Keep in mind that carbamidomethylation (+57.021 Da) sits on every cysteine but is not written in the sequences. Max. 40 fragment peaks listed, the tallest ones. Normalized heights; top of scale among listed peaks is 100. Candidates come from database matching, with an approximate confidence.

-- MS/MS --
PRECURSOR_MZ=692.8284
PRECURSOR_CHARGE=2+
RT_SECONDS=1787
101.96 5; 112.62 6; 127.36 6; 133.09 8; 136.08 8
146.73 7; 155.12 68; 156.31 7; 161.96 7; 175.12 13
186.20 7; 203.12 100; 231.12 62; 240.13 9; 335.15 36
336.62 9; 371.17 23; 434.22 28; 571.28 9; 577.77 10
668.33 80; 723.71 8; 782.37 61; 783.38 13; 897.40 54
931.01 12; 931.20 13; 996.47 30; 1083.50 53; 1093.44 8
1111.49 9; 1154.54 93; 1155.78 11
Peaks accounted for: 175.12 [y1], 335.15 [y2], 434.22 [y3], 571.28 [y4], 668.33 [y5], 782.37 [y6], 897.40 [y7], 996.47 [y8], 1083.50 [y9], 1154.54 [y10], 577.77 [y10^2+], 231.12 [b2], 371.17 [b4-H2O], 203.12 [a2]
Proposed peptides:
- VMASVDNPHVCR	almost certain, 99%
Molecular formula: C56H93N19O18S2
Precursor error: +2.5 ppm
Protein: Epidermal growth factor receptor (EGFR, P00533)
Residues: 765-776
Measured neutral mass: 1383.642 Da

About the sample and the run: The sample was obtained from Homo sapiens. The sample: material: cells; extract: EGFR immunoprecipitate; method: AP-MS, Q Exactive. Fragmentation mode: HCD.